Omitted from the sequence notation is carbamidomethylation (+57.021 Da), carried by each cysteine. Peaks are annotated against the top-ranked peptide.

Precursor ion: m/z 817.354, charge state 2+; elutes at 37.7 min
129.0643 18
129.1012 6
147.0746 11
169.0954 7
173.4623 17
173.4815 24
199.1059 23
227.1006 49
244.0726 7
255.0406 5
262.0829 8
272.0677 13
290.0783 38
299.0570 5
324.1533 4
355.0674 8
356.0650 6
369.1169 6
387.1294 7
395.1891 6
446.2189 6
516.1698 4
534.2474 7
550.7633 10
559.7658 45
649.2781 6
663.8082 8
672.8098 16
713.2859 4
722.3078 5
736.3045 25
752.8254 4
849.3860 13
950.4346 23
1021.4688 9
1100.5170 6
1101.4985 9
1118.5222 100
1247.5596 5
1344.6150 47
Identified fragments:
- 129.1012: y1-H2O
- 169.0954: int PA
- 199.1059: int PE-CO
- 227.1006: int PE
- 262.0829: a2
- 272.0677: b2-H2O
- 290.0783: b2
- 324.1533: int PEP
- 369.1169: b3-H2O
- 387.1294: b3
- 395.1891: int PEPA
- 516.1698: b4
- 534.2474: y5
- 550.7633: y11-H2O 2+
- 559.7658: y11 2+
- 649.2781: y6
- 663.8082: y13-H2O 2+
- 672.8098: y13 2+
- 736.3045: y7
- 752.8254: y14 2+
- 849.3860: y8
- 950.4346: y9
- 1021.4688: y10
- 1100.5170: y11-H2O
- 1101.4985: y11-NH3
- 1118.5222: y11
- 1247.5596: y12
- 1344.6150: y13
Top candidate: ECPEPATLSDENGSK [99%]
Bond coverage: 10 of 14
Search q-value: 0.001
Protein: Syncollin (ROHU_020512, A0A498MYD9)
Protein positions: 20-34
Organism: Labeo rohita
Cleavage: one end was not made by the enzyme
Order not fixed by the main ion series: E11-K15

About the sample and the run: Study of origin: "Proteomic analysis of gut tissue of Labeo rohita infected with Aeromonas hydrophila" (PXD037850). Source species: Labeo rohita. The sample: material: intestine tissue; treatment: vehicle (PBS injection); time: 48 hours post infection. The digest was prepared with trypsin. Which instrument and fragmentation? Orbitrap Fusion and HCD.